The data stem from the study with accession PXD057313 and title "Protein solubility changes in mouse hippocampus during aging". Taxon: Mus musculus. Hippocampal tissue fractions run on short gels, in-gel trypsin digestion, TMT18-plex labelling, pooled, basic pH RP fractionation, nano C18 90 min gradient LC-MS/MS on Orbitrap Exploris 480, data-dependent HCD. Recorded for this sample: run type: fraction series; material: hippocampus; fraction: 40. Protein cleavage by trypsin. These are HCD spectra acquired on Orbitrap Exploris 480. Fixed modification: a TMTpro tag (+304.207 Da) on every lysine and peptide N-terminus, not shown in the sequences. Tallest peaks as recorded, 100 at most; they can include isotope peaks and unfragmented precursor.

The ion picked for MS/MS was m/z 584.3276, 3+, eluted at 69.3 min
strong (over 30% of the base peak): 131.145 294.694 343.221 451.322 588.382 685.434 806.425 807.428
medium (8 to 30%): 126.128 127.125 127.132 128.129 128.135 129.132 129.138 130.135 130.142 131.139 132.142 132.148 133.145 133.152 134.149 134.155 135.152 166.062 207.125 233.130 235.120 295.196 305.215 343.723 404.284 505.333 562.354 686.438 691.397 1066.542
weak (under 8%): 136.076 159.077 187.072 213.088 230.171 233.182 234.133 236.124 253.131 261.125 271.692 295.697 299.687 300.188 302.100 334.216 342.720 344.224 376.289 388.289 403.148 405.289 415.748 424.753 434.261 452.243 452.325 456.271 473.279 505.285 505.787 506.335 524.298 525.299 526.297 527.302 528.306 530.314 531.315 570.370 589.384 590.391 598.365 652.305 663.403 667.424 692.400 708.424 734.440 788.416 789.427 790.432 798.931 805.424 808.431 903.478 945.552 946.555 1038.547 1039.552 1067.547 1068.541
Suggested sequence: VTGEDPYPHK
Chance of being right: 0.99
Runners-up: none
Modified residues: only the fixed ones
Error: +3.6 ppm
Share of listed intensity explained: 92%
Source protein: Lysine--tRNA ligase (Kars1, Q99MN1)
Position in protein: 87-96
Measured neutral mass: 1749.961 Da
Order not shown by the fragments: none
Peak annotations:
m/z 806.425: b5
m/z 451.322: y1
m/z 294.694: y2(2+)
m/z 343.221: y3(2+)
m/z 685.434: y3
m/z 131.145: reporter
m/z 588.382: y2
m/z 807.428: b5 isotope
m/z 129.138: reporter
m/z 127.132: reporter
m/z 130.142: reporter
m/z 128.135: reporter
m/z 128.129: reporter
m/z 404.284: b1
m/z 235.120: internal PH
m/z 129.132: reporter
m/z 131.139: reporter
m/z 132.148: reporter
m/z 126.128: reporter
m/z 134.155: reporter
m/z 233.130: internal PY-CO
m/z 133.145: reporter
m/z 133.152: reporter
m/z 132.142: reporter
m/z 130.135: reporter
m/z 127.125: reporter
m/z 295.196: y2(2+) isotope
m/z 691.397: b4
m/z 134.149: reporter
m/z 343.723: y3(2+) isotope
m/z 686.438: y3 isotope
m/z 135.152: reporter
m/z 305.215: whole tag
m/z 207.125: internal PH-CO
m/z 562.354: b3
m/z 505.333: b2
m/z 1066.542: b7
m/z 589.384: y2 isotope
m/z 136.076: imm(Y)
m/z 376.289: a1
m/z 452.325: y1 isotope
m/z 403.148: internal TGED
m/z 788.416: b5-H2O
m/z 1038.547: a7
m/z 261.125: internal PY
m/z 473.279: y5(2+)
m/z 405.289: b1 isotope
m/z 903.478: b6
m/z 424.753: y4(2+)
m/z 663.403: a4
m/z 302.100: internal GED
m/z 692.400: b4 isotope
m/z 187.072: internal GE
m/z 1067.547: b7 isotope
m/z 945.552: y5
m/z 1039.552: a7 isotope
m/z 506.335: b2 isotope
m/z 295.697: y2(2+) 2nd isotope
m/z 236.124: internal PH isotope
m/z 808.431: b5 2nd isotope
m/z 946.555: y5 isotope
m/z 159.077: internal TG
m/z 570.370: y2-H2O
m/z 234.133: internal PY-CO isotope
m/z 213.088: internal DP
m/z 344.224: y3(2+) 2nd isotope
m/z 1068.541: b7 2nd isotope
m/z 590.391: y2 2nd isotope
m/z 667.424: y3-H2O